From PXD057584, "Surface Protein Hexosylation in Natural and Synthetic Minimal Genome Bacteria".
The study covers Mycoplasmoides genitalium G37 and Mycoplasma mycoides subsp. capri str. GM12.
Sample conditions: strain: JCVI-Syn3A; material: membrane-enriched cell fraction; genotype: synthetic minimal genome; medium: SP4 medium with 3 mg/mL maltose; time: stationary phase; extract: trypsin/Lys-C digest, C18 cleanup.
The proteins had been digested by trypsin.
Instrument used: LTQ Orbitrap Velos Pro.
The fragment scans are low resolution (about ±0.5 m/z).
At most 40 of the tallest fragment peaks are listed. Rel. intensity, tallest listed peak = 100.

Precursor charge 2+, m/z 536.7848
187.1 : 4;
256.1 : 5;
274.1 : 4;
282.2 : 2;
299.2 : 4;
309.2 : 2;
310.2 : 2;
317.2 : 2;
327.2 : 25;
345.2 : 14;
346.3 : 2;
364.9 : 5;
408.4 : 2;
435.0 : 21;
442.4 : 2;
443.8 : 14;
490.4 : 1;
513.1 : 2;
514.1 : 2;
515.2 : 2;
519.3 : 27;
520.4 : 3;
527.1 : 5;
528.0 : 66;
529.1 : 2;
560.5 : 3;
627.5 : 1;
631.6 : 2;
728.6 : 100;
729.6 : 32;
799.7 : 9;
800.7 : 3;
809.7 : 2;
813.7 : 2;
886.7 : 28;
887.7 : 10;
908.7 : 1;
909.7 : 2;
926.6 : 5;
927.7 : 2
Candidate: GESAPANSVIK [99%]
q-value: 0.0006
Measured neutral mass: 1071.555 Da
Termini: one end was not made by the enzyme
Order not shown by the fragments: G1-E2, N7-I10
Identified fragments: 187.1 (b2), 256.1 (b3-H2O), 274.1 (b3), 327.2 (b4-H2O), 345.2 (b4), 364.9 (y7(2+)), 435.0 (y9-H2O(2+)), 442.4 (b5), 443.8 (y9(2+)), 528.0 (precursor-H2O(2+)), 560.5 (y5), 631.6 (y6), 728.6 (y7), 729.6 (y7 iso1), 799.7 (y8), 800.7 (y8 iso1), 886.7 (y9), 887.7 (y9 iso1), 909.7 (b10-NH3), 926.6 (b10), 927.7 (b10 iso1)